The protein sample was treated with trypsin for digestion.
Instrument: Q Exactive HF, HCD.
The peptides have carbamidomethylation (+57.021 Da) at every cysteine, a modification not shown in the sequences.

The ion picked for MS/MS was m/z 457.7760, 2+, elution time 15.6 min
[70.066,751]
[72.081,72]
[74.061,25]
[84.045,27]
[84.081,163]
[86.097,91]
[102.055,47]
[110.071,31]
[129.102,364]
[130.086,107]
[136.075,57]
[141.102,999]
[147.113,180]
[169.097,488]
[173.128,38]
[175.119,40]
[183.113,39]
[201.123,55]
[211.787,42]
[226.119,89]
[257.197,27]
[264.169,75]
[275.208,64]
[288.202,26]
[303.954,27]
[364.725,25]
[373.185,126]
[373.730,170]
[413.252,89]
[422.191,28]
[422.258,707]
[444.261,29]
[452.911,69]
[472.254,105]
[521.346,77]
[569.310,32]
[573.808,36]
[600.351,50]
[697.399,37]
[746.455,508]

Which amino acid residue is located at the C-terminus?
Lysine, K.

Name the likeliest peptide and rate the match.
APPQFVKK (secure)

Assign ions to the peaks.
P immonium at 70.066; V immonium at 72.081; Q-NH3 immonium at 84.045; K-NH3 immonium at 84.081; y1-H2O at 129.102; y1-NH3 at 130.086; a2 at 141.102; y1 at 147.113; b2 at 169.097; internal PQ at 226.119; y2-H2O at 257.197; y2 at 275.208; internal PQF at 373.185; y6^2+ at 373.730; y7^2+ at 422.258; internal PQFV at 472.254; y4 at 521.346; internal PPQFV at 569.310; internal PQFVK at 600.351; internal PPQFVK at 697.399; y6 at 746.455